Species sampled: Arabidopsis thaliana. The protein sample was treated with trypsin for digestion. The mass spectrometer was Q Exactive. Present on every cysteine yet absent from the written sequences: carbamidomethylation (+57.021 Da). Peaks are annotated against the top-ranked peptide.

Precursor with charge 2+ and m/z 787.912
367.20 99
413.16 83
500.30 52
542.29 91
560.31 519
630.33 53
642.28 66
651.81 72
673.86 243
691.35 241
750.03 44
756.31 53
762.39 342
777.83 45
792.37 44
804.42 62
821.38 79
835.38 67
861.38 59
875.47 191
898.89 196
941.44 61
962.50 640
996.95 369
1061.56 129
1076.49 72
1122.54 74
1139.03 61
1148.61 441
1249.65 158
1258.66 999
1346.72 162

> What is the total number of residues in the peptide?
Number of residues: 15.

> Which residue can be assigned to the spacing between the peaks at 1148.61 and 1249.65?
The peaks are 101.04 apart, matching threonine (T) with residue mass 101.05.

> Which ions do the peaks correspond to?
y5 (560.31), y6 +M (691.35), y7 +A (762.39), y8 +L (875.47), y9 +S (962.50), y10 +V (1061.56), y11 +S (1148.61), y12 +T (1249.65), y13 +P (1346.72), y13²⁺ (673.86), y5-H2O (542.29)

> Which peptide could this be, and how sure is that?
{"DIPTSVSLAMPTSQK": "99%"}

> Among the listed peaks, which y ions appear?
y5, y6, y7, y8, y9, y10, y11, y12 and y13.

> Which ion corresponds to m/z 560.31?
m/z 560.31 corresponds to y5, i.e. the last 5 residues (PTSQK), charge 1+.

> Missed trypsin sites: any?
Missed sites: 0.

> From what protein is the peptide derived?
Methylmalonate-semialdehyde dehydrogenase [acylating], mitochondrial (ALDH6B2, Q0WM29), residues 592 to 606 (other genes whose proteins hold it: 3).